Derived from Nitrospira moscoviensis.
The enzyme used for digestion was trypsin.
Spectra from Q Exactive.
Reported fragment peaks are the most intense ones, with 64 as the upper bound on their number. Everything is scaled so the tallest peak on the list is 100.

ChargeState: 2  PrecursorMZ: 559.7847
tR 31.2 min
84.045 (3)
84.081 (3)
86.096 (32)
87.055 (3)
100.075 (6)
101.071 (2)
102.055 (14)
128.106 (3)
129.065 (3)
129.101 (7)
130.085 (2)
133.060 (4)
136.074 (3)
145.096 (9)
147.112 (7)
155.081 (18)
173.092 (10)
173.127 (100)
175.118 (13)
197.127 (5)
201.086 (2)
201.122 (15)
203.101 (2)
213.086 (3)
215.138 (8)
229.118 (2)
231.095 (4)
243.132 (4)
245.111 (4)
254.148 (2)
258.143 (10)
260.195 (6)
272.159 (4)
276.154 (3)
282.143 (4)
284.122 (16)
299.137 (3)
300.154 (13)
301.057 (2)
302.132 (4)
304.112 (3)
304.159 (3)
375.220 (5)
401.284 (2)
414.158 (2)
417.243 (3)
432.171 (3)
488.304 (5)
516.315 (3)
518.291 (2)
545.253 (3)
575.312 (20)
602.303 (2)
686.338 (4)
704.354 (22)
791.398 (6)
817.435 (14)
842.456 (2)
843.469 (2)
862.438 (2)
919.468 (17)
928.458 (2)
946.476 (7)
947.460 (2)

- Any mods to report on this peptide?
  Negative.

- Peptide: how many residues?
  Length: 10 residues.

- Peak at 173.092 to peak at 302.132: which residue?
  A gap of 129.040 fits glutamate (E), residue mass 129.043.

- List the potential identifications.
  * ATEIEGTLER (secure)

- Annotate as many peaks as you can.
  86.10 [L/I immonium]; 704.35 [y6]; 575.31 [y5]; 155.08 [b2-H2O]; 284.12 [b3-H2O]; 817.44 [y7]; 102.06 [E immonium]; 175.12 [y1]; 300.15 [internal IEG]; 173.09 [b2]; 145.10 [a2]; 946.48 [y8]; 302.13 [b3]; 272.16 [internal GTL]; 282.14 [internal IEG-H2O]; 686.34 [y6-H2O]; 84.05 [E-H2O immonium]; 304.16 [y2]; 417.24 [y3]; 928.46 [y8-H2O]; 254.15 [internal GTL-H2O]; 518.29 [y4]

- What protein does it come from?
  Tetratricopeptide repeat protein (NITMOv2_0020, A0A0K2G6J2), residues 212 to 221.